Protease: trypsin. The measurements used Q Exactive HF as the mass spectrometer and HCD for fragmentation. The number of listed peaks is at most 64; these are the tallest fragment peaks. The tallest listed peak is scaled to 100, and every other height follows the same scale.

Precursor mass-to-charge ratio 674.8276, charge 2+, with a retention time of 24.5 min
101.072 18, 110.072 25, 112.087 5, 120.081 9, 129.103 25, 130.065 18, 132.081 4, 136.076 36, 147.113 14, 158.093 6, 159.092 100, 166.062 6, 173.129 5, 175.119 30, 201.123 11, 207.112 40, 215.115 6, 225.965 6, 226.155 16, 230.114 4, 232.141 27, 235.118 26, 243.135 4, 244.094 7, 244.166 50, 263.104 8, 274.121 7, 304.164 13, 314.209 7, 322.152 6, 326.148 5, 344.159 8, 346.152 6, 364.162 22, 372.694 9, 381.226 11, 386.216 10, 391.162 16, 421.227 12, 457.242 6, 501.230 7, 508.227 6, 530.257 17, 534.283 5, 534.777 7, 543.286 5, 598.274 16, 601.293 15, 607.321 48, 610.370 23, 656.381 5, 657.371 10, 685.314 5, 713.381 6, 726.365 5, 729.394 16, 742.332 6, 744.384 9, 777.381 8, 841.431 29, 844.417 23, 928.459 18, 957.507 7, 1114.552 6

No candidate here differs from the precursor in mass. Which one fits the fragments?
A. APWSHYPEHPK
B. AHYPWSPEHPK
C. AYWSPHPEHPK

Answer: C
Series b and y, matched ions: 6 for A, 6 for B and 13 for C.

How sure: 99%
Marked peaks: 147.113 -> y1+, 244.166 -> y2+, 381.226 -> y3+, 607.321 -> y5+, 304.164 -> y5++, 744.384 -> y6+, 372.694 -> y6++, 841.431 -> y7+, 421.227 -> y7++, 928.459 -> y8+, 1114.552 -> y9+, 508.227 -> b4+, 742.332 -> b6+, 129.103 -> y1-H2O+, 226.155 -> y2-H2O+, 726.365 -> y6-H2O+, 207.112 -> a2+, 235.118 -> int. PH, 274.121 -> int. WS, 322.152 -> int. SPH, 346.152 -> int. HPE-H2O, 364.162 -> int. HPE, 598.274 -> int. PHPEH, 110.072 -> Imm-H, 136.076 -> Imm-Y, 159.092 -> Imm-W